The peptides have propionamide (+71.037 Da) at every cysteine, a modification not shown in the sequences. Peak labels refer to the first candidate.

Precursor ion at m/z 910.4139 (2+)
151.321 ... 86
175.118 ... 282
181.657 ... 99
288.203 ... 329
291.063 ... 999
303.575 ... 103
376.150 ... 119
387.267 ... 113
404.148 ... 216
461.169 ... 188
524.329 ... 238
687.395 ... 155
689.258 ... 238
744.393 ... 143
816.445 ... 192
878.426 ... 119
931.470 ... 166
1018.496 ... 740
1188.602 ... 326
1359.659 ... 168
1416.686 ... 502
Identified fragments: 175.12 [y1 +R]; 288.20 [y2 +I]; 387.27 [y3 +V]; 524.33 [y4 +H]; 687.40 [y5 +Y]; 816.45 [y6 +E]; 931.47 [y7 +D]; 1018.50 [y8 +S]; 1188.60 [y10 +GI]; 1359.66 [y12 +GN]; 1416.69 [y13 +G]; 291.06 [b2 +[Formyl]-DM[Oxidation]]; 404.15 [b3 +L]; 461.17 [b4 +G]; 689.26 [b7 +GNG]; 376.15 [a3]
Rank 1: [Formyl]-DM[Oxidation]LGGNGISDEYHVIR
Probability: 90%
Mods: formylation on the N-terminus and oxidation on M2
Monoisotopic mass: 1818.8207 Da
Share of listed intensity explained: 90%
Backbone bonds with an ion: 13 of 15
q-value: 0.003
Protein match: Glutaryl-CoA dehydrogenase, mitochondrial (GCDH, Q2KHZ9)
Position in protein: 387-402
Measured neutral mass: 1818.813 Da

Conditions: Sample: Bos taurus. The protease used was trypsin. Spectra from Q Exactive HF.